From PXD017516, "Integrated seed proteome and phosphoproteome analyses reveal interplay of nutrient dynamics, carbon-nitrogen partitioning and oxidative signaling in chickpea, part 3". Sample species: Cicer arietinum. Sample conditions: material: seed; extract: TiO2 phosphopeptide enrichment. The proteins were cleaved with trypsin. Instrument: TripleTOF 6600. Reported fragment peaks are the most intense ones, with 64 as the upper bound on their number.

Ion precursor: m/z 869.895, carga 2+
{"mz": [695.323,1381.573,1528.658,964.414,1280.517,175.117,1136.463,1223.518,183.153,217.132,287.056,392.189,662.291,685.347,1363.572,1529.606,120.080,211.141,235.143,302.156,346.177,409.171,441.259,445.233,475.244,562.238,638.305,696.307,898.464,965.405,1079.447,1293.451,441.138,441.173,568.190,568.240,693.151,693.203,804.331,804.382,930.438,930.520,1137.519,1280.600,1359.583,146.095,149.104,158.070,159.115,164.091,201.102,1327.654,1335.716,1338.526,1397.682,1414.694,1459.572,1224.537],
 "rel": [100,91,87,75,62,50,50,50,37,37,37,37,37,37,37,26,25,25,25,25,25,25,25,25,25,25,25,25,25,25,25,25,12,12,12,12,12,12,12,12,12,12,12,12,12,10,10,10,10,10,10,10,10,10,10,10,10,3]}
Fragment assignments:
y1	175.117
y3	475.244
y4	638.305
y5	695.323
y8	964.414
y9	1079.447
y10	1136.463
y11	1223.518
y12	1280.517
y13	1381.573
y14	1528.658
b2	211.141
y13-18	1363.572
y15-18^2	804.331
PFT internal	346.177
imm(F)	120.080
Best candidate: LPFTGSGDGPDGYWNR
Match probability: 99%
Runners-up: n/a
Modifications: none | Formula: C78H107N21O25 | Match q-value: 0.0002 | Taxon: Cicer arietinum | Observed mass: 1737.775 Da